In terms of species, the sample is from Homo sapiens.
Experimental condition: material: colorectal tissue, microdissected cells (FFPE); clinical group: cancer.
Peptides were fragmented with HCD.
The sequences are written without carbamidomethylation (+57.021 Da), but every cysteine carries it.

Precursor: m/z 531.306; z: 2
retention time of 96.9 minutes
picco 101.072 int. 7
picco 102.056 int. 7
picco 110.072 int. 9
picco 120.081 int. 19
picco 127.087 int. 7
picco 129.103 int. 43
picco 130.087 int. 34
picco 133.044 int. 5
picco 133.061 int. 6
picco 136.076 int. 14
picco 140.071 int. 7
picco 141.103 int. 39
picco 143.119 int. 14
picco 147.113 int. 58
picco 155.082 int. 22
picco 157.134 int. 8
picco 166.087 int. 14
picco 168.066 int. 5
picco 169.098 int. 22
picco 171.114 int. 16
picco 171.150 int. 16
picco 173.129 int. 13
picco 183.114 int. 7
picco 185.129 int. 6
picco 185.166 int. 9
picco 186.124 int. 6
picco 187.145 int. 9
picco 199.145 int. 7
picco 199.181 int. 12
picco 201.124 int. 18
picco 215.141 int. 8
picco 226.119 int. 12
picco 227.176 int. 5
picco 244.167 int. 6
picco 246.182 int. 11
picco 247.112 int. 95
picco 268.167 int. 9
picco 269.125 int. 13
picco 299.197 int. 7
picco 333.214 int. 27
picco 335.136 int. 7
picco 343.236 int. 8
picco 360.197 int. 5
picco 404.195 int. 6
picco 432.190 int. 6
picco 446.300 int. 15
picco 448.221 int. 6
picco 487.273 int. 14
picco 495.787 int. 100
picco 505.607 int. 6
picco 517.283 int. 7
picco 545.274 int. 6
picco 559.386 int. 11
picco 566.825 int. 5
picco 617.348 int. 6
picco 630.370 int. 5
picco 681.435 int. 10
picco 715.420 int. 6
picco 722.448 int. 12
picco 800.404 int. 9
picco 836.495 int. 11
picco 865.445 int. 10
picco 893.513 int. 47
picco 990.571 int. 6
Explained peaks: 127.087 = internal PG-CO, 129.103 = y1-H2O, 130.087 = y1-NH3, 136.076 = imm(Y), 141.103 = a2, 147.113 = y1, 155.082 = internal PG, 169.098 = b2, 173.129 = internal IS-CO, 183.114 = internal IS-H2O, 199.181 = internal LI-CO, 201.124 = internal IS, 226.119 = b3, 227.176 = internal LI, 246.182 = y2, 269.125 = internal PGN, 333.214 = y3, 335.136 = internal GNY, 432.190 = internal PGNY, 446.300 = y4, 448.221 = internal GNYL, 487.273 = y9-NH3 2+, 495.787 = y9 2+, 545.274 = internal PGNYL, 559.386 = y5, 722.448 = y6, 836.495 = y7, 893.513 = y8, 990.571 = y9
Leading candidate: APGNYLISVK
Confidence: high
Other contenders: none found
Formula: C49H80N12O14; Calculated monoisotopic mass: 1060.5917 Da; Matched intensity: 61%; Backbone bonds with an ion: 9 of 9; Protein: Filamin-B (FLNB, O75369); Protein's organism: Homo sapiens; Observed mass: 1060.597 Da; Order taken from the database: none